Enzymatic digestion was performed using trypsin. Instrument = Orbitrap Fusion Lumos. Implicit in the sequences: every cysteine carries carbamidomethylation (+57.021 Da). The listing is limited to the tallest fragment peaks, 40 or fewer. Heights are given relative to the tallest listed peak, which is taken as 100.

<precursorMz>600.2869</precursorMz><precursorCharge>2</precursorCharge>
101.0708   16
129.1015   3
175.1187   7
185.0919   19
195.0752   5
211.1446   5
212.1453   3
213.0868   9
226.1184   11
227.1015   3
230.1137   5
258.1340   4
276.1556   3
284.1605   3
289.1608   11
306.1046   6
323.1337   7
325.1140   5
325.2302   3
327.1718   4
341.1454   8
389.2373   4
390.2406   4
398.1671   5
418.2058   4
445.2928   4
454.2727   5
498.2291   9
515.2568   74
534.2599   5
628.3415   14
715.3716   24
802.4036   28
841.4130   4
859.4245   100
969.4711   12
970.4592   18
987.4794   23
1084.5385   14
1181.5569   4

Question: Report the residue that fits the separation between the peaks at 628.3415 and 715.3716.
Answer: The separation is 87.0301, consistent with serine (S) at residue mass 87.0320.

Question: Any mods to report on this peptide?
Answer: The answer is no.

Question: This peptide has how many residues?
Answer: Its length is 12 residues.

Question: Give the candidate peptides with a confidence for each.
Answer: DPQGSSLPEGGR
Assignment confidence: almost certain
Alternatives: none close

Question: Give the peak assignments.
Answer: 859.4245 y9+, 515.2568 y5+, 802.4036 y8+, 715.3716 y7+, 987.4794 y10+, 185.0919 a2+, 970.4592 y10-NH3+, 101.0708 immonium Q, 1084.5385 y11+, 628.3415 y6+, 969.4711 y10-H2O+, 289.1608 y3+, 226.1184 int PQ, 213.0868 b2+, 498.2291 y5-NH3+, 341.1454 b3+, 323.1337 b3-H2O+, 175.1187 y1+, 211.1446 int LP, 398.1671 b4+, 195.0752 b2-H2O+, 534.2599 y11-NH3++, 418.2058 y4+, 841.4130 y9-H2O+, 227.1015 int PE

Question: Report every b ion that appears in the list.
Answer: b2, b3 and b4.